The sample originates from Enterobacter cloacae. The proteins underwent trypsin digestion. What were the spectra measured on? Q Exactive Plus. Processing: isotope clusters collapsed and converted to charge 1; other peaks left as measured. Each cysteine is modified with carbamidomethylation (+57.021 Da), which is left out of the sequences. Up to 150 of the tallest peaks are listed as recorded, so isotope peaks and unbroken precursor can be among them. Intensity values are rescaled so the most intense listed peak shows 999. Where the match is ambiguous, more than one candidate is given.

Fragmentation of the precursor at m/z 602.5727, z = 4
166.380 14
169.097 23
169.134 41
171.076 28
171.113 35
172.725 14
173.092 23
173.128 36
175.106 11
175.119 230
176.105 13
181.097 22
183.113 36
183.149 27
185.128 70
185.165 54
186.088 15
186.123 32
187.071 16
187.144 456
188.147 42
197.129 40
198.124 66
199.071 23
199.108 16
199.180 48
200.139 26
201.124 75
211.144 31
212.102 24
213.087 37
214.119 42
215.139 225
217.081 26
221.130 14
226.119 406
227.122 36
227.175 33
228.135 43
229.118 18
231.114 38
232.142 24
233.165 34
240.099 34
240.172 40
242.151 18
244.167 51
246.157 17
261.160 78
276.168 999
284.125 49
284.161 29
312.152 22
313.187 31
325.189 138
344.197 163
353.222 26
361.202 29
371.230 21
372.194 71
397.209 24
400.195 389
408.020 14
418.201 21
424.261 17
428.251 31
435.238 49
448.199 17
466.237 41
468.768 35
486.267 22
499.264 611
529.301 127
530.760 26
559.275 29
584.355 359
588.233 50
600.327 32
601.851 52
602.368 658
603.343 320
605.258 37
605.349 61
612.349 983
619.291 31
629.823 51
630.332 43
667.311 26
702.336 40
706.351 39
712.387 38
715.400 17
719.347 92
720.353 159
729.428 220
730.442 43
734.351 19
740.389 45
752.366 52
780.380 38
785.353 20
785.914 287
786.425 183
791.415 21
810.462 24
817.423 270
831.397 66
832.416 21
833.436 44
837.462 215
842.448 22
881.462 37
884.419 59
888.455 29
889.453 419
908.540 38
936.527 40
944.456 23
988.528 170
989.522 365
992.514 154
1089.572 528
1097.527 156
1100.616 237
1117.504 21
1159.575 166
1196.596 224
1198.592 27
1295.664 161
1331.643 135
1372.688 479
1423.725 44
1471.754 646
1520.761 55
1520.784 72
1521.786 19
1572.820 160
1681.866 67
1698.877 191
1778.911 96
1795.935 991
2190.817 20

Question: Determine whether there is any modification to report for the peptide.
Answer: Modifications to report: none.

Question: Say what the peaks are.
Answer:
175.119,y1 +R
276.168,y2 +T
466.237,y8^2
530.760,y9^2 +E
1159.575,y10 +V
629.823,y11^2 +V
1372.688,y12 +N
1471.754,y13 +V
785.914,y14^2 +V
1698.877,y15 +Q
1795.935,y16 +P
400.195,b4
499.264,b5 +V
612.349,b6 +I
837.462,b8 +PQ
936.527,b9 +V
468.768,b9^2
1681.866,y15-17
1778.911,y16-17
584.355,a6
908.540,a9
169.097,internal PA
183.149,internal IP-28
186.123,internal VN-28
187.071,internal AD
198.124,internal PQ-28
199.071,internal ES-18
200.139,internal QV-28
201.124,internal VE-28
211.144,internal IP
214.119,internal VN
217.081,internal ES
226.119,internal PQ
228.135,internal QV
229.118,internal VE
284.125,internal PAD
313.187,internal VVN
325.189,internal PQV
227.122,internal PQ+i

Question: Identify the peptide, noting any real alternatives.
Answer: RAGDVIPQVVNVVESERPADTR
Probability: 99%
Could also be: none found

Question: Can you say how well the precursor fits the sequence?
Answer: The theoretical value, m/z 602.5727, yields a relative error of +0.1 ppm.

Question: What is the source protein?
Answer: DNA ligase (ligA, A0ABD0BSI7), residues 379 to 400.